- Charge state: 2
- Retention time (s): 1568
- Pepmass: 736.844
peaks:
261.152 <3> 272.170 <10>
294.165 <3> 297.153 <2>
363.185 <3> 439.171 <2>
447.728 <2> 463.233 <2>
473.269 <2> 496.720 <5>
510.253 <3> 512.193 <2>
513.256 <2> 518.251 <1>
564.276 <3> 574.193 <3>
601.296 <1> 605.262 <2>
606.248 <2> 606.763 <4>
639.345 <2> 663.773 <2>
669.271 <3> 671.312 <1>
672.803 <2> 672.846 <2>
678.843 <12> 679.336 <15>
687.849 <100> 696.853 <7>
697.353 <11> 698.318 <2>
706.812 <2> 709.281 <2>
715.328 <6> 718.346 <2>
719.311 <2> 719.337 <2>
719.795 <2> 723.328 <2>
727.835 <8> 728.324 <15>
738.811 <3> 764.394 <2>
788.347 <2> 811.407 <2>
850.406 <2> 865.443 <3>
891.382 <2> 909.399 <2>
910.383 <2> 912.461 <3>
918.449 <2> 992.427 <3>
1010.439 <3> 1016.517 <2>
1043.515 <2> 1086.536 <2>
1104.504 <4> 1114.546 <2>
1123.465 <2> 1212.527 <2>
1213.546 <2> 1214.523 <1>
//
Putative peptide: RHS[Phospho]FTSLTMANK (near certain)
Modifications: phosphorylation on S3 | Calculated monoisotopic mass: 1471.6643 Da | Explained intensity: 58% | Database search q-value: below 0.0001 | Protein match: E3 ubiquitin-protein ligase SH3RF1 (SH3RF1, Q7Z6J0) | Order taken from the database: R1-H2, S3-F4, S6-L7, M9-A10, N11-K12
Peak identities:
261.152,y2
463.233,y4
564.276,y5
764.394,y7
865.443,y8
294.165,b2
709.281,b5
909.399,b7
1010.439,b8
1212.527,b10
606.763,b10²⁺
363.185,b3-H3PO4
510.253,b4-H3PO4
811.407,b7-H3PO4
891.382,b7-H2O
912.461,b8-H3PO4
992.427,b8-H2O
496.720,b8-H2O²⁺
1043.515,b9-H3PO4
1123.465,b9-H2O
1114.546,b10-H3PO4
687.849,p-H3PO4²⁺
727.835,p-H2O²⁺
728.324,p-NH3²⁺

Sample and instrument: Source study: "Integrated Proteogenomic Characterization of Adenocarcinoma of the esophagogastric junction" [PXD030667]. In terms of species, the sample is from Homo sapiens. Proteolytic enzyme: trypsin. Acquisition instrument: autoflex.